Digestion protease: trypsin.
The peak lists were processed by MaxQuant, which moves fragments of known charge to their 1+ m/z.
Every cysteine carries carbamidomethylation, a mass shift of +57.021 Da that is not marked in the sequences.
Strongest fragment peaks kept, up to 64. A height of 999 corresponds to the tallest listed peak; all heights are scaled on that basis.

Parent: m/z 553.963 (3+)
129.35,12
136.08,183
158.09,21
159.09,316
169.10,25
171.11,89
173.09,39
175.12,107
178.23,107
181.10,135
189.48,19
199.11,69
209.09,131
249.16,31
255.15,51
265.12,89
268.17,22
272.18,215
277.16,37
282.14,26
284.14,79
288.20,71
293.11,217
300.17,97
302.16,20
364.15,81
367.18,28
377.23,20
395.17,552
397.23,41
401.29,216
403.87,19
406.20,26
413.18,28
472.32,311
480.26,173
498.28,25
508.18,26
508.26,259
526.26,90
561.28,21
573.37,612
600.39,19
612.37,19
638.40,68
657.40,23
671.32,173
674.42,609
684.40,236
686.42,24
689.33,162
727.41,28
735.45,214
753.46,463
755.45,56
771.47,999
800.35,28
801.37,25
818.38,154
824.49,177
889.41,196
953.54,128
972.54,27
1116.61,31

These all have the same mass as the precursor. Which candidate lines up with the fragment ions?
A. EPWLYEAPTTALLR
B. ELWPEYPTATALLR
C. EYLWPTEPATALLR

Answer: A

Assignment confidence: secure, 99%
Ions assigned:
imm Y: 136.08
y1-NH3: 158.09
imm W: 159.09
internal-AP: 169.10
internal-TA: 173.09
y1: 175.12
a2: 199.11
b2-H2O: 209.09
internal-LY-CO: 249.16
internal-YE-CO: 265.12
internal-WL-CO: 272.18
internal-LY: 277.16
internal-PW: 284.14
y2: 288.20
internal-YE: 293.11
internal-WL: 300.17
internal-YEA: 364.15
y7-H2O++: 377.23
b3-H2O: 395.17
internal-PWL: 397.23
y3: 401.29
internal-LYE: 406.20
y4: 472.32
b4-H2O: 508.26
b4: 526.26
y5: 573.37
b5-H2O: 671.32
y6: 674.42
b5: 689.33
y7-H2O: 753.46
y7: 771.47
b6-H2O: 800.35
b6: 818.38
b7: 889.41
y9-H2O: 953.54
y10-H2O: 1116.61